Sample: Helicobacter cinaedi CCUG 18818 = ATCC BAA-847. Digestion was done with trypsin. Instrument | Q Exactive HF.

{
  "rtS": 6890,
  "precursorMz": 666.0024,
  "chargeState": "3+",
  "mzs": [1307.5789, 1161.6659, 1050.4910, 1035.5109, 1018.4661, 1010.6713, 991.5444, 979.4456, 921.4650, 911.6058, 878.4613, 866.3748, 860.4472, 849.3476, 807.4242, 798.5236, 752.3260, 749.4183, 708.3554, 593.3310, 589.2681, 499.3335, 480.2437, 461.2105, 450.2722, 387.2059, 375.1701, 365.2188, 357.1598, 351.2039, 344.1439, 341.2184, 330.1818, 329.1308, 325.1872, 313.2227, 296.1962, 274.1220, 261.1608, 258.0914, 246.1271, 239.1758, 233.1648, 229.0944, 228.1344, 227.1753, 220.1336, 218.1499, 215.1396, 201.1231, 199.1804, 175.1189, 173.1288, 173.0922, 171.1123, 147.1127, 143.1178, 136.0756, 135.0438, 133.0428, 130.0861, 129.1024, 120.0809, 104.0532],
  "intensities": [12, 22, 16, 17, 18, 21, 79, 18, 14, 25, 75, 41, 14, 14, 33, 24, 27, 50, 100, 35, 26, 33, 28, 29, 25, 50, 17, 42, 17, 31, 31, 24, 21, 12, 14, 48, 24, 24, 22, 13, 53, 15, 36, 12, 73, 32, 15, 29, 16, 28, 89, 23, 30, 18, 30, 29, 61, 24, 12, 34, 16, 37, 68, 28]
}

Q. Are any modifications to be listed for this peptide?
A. Yes, it bears carbamidomethylation on C3.

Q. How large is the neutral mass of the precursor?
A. Computed: 1994.985 Da. Method: (m/z − 1.00728) × 3.

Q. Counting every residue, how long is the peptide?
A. The peptide has 18 residues.

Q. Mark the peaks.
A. 147.11 (y1), 218.15 (y2), 365.22 (y3), 480.24 (y4), 593.33 (y5), 708.36 (y6), 807.42 (y7), 921.47 (y8), 1035.51 (y9), 227.18 (b2), 387.21 (b3), 129.10 (y1-H2O), 130.09 (y1-NH3), 201.12 (y2-NH3), 199.18 (a2), 344.14 (int DLD), 357.16 (int C[+57.0215]IT-H2O), 375.17 (int C[+57.0215]IT), 104.05 (imm. M), 120.08 (imm. F), 133.04 (imm. C(cam))

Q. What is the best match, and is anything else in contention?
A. LIC[+57.0215]ITATGMNNVDLDFAK - 99%
Looks chimeric with: GLGLIEGEIVGFK [z=2] - 171.11 (b2), 228.13 (b3), 341.22 (b4), 351.20 (y3), 450.27 (y4), 749.42 (y7), 878.46 (y8), 991.54 (y9)